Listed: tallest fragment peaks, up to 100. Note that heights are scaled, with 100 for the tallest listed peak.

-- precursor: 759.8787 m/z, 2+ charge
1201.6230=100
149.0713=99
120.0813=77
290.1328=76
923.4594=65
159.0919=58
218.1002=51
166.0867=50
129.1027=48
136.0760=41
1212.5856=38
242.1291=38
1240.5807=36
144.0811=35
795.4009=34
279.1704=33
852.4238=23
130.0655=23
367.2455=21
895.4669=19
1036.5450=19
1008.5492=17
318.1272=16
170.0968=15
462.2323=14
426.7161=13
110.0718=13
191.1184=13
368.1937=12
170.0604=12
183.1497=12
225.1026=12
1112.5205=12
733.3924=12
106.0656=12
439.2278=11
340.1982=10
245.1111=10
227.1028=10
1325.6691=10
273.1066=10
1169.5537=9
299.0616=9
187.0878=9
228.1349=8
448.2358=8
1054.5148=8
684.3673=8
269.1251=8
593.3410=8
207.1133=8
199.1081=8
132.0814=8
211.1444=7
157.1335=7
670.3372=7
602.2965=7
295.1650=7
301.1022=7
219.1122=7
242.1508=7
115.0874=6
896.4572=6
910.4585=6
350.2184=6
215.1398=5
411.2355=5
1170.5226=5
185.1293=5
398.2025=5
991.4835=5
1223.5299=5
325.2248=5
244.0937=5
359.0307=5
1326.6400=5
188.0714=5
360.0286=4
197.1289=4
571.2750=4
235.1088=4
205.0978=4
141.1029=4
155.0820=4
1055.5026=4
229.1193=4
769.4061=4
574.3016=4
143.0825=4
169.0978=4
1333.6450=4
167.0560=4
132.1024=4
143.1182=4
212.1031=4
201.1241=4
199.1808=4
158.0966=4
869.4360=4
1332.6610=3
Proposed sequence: WMPLRPESDGALF
Match confidence: 0.99
Monoisotopic mass: 1517.7337 Da
Stretches of unproven order: P3-L4, P6-E7, S8-D9, G10-A11
Peak labels: 1201.6230 y11; 120.0813 immonium F; 290.1328 a2; 159.0919 immonium W; 166.0867 y1; 1212.5856 a11; 1240.5807 b11; 279.1704 y2; 367.2455 int. PLR; 318.1272 b2; 1112.5205 b9; 684.3673 b5; 593.3410 int. PLRPE; 242.1508 int. GAL; 910.4585 b7; 991.4835 y9; 244.0937 int. DGA; 1332.6610 y12

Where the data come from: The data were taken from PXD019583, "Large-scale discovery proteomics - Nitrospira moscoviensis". The sample was obtained from Nitrospira moscoviensis. Recorded for this sample: strain: M-1; genome: NZ_CP011801.1; material: cells; medium: NOB mineral salts medium with nitrite; setting: membrane bioreactor, steady state; extract: membrane protein fraction (DDM solubilised). The protease used was chymotrypsin. Recorded on Q Exactive.